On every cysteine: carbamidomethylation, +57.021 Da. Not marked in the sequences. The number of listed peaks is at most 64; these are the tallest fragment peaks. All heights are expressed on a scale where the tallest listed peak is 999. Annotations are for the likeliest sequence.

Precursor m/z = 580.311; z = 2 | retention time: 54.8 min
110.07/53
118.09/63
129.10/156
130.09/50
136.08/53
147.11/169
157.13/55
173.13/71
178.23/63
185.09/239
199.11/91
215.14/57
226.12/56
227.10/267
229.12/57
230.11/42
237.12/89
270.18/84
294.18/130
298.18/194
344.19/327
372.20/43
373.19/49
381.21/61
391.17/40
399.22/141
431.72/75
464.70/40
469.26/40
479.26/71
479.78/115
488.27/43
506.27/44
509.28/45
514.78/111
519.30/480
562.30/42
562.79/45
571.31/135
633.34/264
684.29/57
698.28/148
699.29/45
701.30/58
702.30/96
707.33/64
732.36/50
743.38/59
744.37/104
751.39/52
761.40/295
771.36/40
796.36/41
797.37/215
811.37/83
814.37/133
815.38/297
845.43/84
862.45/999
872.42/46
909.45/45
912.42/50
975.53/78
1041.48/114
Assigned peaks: y_1+ +K = 147.11 | y_2+ +F = 294.18 | y_4+ +PQ = 519.30 | y_5+ +N = 633.34 | y_6+ +Q = 761.40 | y_7+ +T = 862.45 | y_7++ = 431.72 | y_8+ +L = 975.53 | y_8++ = 488.27 | b_2+ +[+42.0106]-AA = 185.09 | b_3+ +L = 298.18 | b_4+ +T = 399.22 | y_1-H2O+ = 129.10 | y_1-NH3+ = 130.09 | y_6-NH3+ = 744.37 | y_8-H2O++ = 479.26 | y_9-H2O++ = 514.78 | b_4-H2O+ = 381.21 | b_5-H2O+ = 509.28 | a_3+ = 270.18 | prec-H2O++ = 571.31 | internal LT = 215.14 | internal PQ = 226.12 | internal TQ = 230.11 | internal PQF = 373.19
Plausible peptides:
1) [+42.0106]-AALTQNPQFK | very strong
Mods: acetylation on the N-terminus
Formula: C52H82N14O16
Monoisotopic mass: 1158.6033 Da
Precursor neutral mass: 1158.607 Da
Residues the ladder does not order: A1-A2, P7-Q8

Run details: The peptides come from proteins digested with trypsin. MS instrument: Orbitrap Fusion Lumos | fragmentation: HCD.